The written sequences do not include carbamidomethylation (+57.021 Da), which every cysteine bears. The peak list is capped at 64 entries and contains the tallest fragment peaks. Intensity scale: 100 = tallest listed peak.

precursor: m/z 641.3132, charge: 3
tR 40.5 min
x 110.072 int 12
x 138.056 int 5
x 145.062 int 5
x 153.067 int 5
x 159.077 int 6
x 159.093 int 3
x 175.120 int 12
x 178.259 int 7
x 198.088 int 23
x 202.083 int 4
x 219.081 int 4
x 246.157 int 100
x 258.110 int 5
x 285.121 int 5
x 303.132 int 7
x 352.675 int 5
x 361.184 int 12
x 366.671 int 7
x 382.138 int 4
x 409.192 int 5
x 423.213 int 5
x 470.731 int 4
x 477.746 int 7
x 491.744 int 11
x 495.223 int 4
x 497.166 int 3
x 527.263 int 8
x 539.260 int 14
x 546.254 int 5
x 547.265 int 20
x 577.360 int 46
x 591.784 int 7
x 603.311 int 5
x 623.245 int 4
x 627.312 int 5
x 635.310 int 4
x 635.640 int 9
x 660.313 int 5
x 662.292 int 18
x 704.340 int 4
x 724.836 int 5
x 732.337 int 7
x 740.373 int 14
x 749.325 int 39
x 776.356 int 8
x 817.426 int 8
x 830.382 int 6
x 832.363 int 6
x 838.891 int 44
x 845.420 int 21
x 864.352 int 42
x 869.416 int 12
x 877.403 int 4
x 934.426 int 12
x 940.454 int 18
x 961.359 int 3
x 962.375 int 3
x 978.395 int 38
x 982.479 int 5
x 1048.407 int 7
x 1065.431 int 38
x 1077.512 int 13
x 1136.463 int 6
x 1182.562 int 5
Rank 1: HRDHWIHAEHELDAR (0.99)
Calculated mass: 1920.9092 Da; Mass error: +4.5 ppm; Intensity explained: 50%; From protein: DUF2934 family protein (RHE_PB00004, Q2K1T2); Location: 68-82; Precursor neutral mass: 1920.918 Da
Fragment ions:
  110.072 immonium H
  159.093 immonium W
  175.120 y1
  246.157 y2
  361.184 y3
  366.671 b5 2+
  409.192 b3
  423.213 b6 2+
  470.731 y8 2+
  491.744 b7 2+
  495.223 int(HELD)
  527.263 b8 2+
  539.260 y9 2+
  546.254 b4
  591.784 b9 2+
  603.311 y5
  635.310 p-H2O 3+
  635.640 p-NH3 3+
  660.313 b10 2+
  704.340 a5
  724.836 b11 2+
  732.337 b5
  740.373 y6
  817.426 a6
  830.382 b13-NH3 2+
  838.891 b13 2+
  845.420 b6
  869.416 y7
  940.454 y8
  982.479 b7
  1077.512 y9
  1182.562 b9

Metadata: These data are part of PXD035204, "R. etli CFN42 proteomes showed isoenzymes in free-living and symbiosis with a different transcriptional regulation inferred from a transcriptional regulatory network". The material is from Rhizobium etli CFN 42. Cells lysed in urea/CHAPS, reduced, alkylated with IAA, ethanol-precipitated, lysines chemically acetylated, trypsin-digested, SDC removed; nano-LC-MS/MS on Orbitrap, MaxQuant label-free identification. Sample conditions: strain: CFN42; material: bacteroids from root nodules; setting: symbiosis with Phaseolus vulgaris; time: 18 days post-inoculation. Digest: trypsin. Mass spectrometer LTQ, fragmentation HCD.